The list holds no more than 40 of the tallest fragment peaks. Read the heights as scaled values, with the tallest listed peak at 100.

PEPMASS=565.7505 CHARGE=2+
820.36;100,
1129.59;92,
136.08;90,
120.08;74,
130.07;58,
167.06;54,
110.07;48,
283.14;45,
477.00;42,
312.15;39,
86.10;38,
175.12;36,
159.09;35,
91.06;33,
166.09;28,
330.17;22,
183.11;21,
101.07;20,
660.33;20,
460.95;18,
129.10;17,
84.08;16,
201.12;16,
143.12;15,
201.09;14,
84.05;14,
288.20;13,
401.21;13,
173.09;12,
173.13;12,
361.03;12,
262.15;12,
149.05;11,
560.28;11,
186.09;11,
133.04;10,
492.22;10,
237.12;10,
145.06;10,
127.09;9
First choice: FYC[Carbamidomethyl]NEELR
Confidence: 99%
Close rivals: none close
Elemental formula: C49H71N13O16S
Theoretical neutral mass: 1129.4862 Da
Precursor error: +0.2 ppm
Cleavages seen: 5 of 7
Residues whose order the peaks leave open: N4-E6
Fragment assignments: 84.05 E-18 immonium; 86.10 L/I immonium; 120.08 F immonium; 133.04 C(cam) immonium; 136.08 Y immonium; 175.12 y1; 283.14 a2; 288.20 y2; 492.22 y7^2+; 660.33 y5; 820.36 y6

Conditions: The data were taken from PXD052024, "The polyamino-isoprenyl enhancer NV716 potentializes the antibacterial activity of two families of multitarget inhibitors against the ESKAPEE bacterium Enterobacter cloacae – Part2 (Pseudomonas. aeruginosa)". The analysed material came from Pseudomonas aeruginosa BWHPSA046. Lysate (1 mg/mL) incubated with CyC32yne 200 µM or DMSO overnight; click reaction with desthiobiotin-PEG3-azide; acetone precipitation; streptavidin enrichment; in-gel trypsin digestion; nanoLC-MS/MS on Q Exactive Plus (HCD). Experimental condition: strain: PAO1; material: total cell lysate; extract: streptavidin enrichment of desthiobiotin-clicked proteins. Cleavage enzyme: trypsin. Source instrument: Q Exactive Plus. Fragment m/z values are singly charged equivalents where a charge could be assigned, and as recorded otherwise.